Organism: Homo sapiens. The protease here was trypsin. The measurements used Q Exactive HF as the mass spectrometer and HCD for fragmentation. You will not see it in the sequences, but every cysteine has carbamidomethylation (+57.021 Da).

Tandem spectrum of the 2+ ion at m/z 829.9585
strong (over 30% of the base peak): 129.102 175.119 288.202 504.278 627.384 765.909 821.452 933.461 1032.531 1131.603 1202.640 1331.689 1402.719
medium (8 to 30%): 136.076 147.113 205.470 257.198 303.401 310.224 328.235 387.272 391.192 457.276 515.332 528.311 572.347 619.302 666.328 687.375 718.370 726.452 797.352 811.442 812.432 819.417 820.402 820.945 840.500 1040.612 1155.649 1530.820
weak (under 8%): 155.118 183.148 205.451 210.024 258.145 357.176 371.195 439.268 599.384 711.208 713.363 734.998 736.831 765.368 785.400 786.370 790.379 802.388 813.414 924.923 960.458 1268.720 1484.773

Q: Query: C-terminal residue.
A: R, that is, arginine.

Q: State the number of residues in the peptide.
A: 15 amino acid residues.

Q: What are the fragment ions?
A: 175.119 y1, 391.192 y3, 504.278 y4, 619.302 y5, 718.370 y6, 819.417 y7, 933.461 y8, 1032.531 y9, 1131.603 y10, 1202.640 y11, 1331.689 y12, 1402.719 y13, 1530.820 y14, 765.909 y14²⁺, 257.198 b2, 328.235 b3, 457.276 b4, 528.311 b5, 627.384 b6, 726.452 b7, 840.500 b8, 1040.612 b10, 1155.649 b11, 1268.720 b12, 802.388 y7-NH3, 310.224 b3-H2O, 439.268 b4-H2O, 599.384 a6, 820.945 precursor-H2O²⁺, 821.452 precursor-NH3²⁺, 371.195 internal-AEAV

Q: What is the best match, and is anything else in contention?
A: KKAEAVVNTVDISER [0.99]